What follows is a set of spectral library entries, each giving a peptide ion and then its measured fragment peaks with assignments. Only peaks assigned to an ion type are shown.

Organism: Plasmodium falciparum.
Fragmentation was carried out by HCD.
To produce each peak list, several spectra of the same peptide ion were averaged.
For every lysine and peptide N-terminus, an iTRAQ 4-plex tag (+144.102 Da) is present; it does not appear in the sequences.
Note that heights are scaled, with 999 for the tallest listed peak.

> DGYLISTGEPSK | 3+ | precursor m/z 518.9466
102.056 = 156 = immonium E
136.077 = 250 = immonium Y
145.109 = 203 = whole tag
159.077 = 94 = internal-TG
171.078 = 72 = internal-ST-H2O
183.114 = 40 = internal-IS-H2O
187.073 = 115 = internal-GE
189.088 = 45 = internal-ST
201.125 = 52 = internal-IS
238.155 = 436 = y3++
260.138 = 47 = b1
288.121 = 39 = internal-TGE
291.217 = 834 = y1
360.239 = 39 = y2-H2O
378.250 = 550 = y2
452.230 = 232 = a3
457.293 = 49 = y3-H2O
475.303 = 999 = y3
480.225 = 634 = b3
565.315 = 160 = a4
586.336 = 59 = y4-H2O
593.310 = 861 = b4
661.370 = 92 = y5
706.396 = 171 = b5
775.417 = 92 = b6-H2O
849.451 = 40 = y7
Confidence: confident

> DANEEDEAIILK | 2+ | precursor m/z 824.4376
145.108 = 224 = whole tag
245.076 = 50 = internal-ED
260.136 = 207 = b1
291.214 = 999 = y1
303.178 = 51 = a2
316.113 = 45 = internal-DEA
331.173 = 62 = b2
404.298 = 385 = y2
417.221 = 42 = a3
445.216 = 155 = b3
517.383 = 195 = y3
546.263 = 51 = a4
574.259 = 136 = b4
630.466 = 61 = y4
701.503 = 41 = y5
703.301 = 91 = b5
801.304 = 27 = b6-NH3
818.328 = 161 = b6
830.545 = 34 = y6
947.370 = 136 = b7
1001.385 = 27 = b8-NH3
1018.407 = 168 = b8
1131.490 = 47 = b9
Confidence: confident

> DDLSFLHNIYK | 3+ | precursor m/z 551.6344
110.071 = 182 = immonium H
136.076 = 187 = immonium Y
145.108 = 92 = whole tag
251.150 = 75 = internal-LH
252.109 = 70 = internal-HN
291.215 = 744 = y1
375.164 = 274 = b2
401.223 = 53 = y5-NH3++
409.736 = 109 = y5++
454.279 = 999 = y2
486.748 = 133 = b7++
488.247 = 237 = b3
543.771 = 457 = b8++
545.960 = 259 = precursor-NH3+++
547.285 = 67 = a4
557.269 = 418 = b4-H2O
567.363 = 500 = y3
575.280 = 305 = b4
600.311 = 84 = b9++
664.381 = 141 = y4-NH3
681.406 = 688 = y4
694.353 = 117 = a5
704.338 = 467 = b5-H2O
722.349 = 290 = b5
807.437 = 58 = a6
818.466 = 106 = y5
835.433 = 394 = b6
Confidence: confident

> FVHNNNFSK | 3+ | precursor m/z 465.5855
110.071 = 114 = immonium H
145.109 = 254 = whole tag
252.109 = 53 = internal-HN
264.183 = 39 = a1
264.656 = 101 = b3++
291.215 = 591 = y1
292.178 = 163 = b1
321.678 = 148 = b4++
360.237 = 80 = y2-H2O
369.694 = 43 = b5-H2O++
370.186 = 81 = b5-NH3++
378.247 = 999 = y2
378.699 = 84 = b5++
391.246 = 220 = b2
427.207 = 117 = b6-NH3++
435.721 = 56 = b6++
459.910 = 96 = precursor-NH3+++
494.242 = 34 = y7-NH3++
500.311 = 205 = a3
507.305 = 67 = y3-H2O
525.316 = 415 = y3
528.305 = 211 = b3
622.332 = 91 = y4-NH3
639.359 = 167 = y4
642.348 = 73 = b4
736.374 = 53 = y5-NH3
753.400 = 50 = y5
850.417 = 32 = y6-NH3
853.411 = 28 = b6-NH3
Confidence: confident

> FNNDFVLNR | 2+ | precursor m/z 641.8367
145.109 = 859 = whole tag
157.109 = 43 = y1-H2O
158.093 = 132 = y1-NH3
175.119 = 732 = y1
213.160 = 35 = internal-VL
228.135 = 99 = internal-LN
247.145 = 90 = internal-FV
263.103 = 55 = internal-DF
264.183 = 151 = a1
272.136 = 268 = y2-NH3
289.162 = 144 = y2
292.179 = 277 = b1
344.121 = 113 = internal-NND
377.147 = 95 = internal-NDF
385.220 = 164 = y3-NH3
402.247 = 219 = y3
406.221 = 84 = b2
491.190 = 139 = internal-NNDF
501.316 = 141 = y4
520.265 = 129 = b3
618.266 = 83 = b4-NH3
631.359 = 82 = y5-NH3
632.832 = 58 = precursor-H2O++
633.325 = 229 = precursor-NH3++
635.293 = 645 = b4
648.384 = 999 = y5
754.367 = 83 = a5
763.412 = 156 = y6
782.361 = 316 = b5
860.428 = 55 = y7-NH3
877.454 = 186 = y7
881.429 = 164 = b6
974.471 = 126 = y8-NH3
991.497 = 498 = y8
Confidence: confident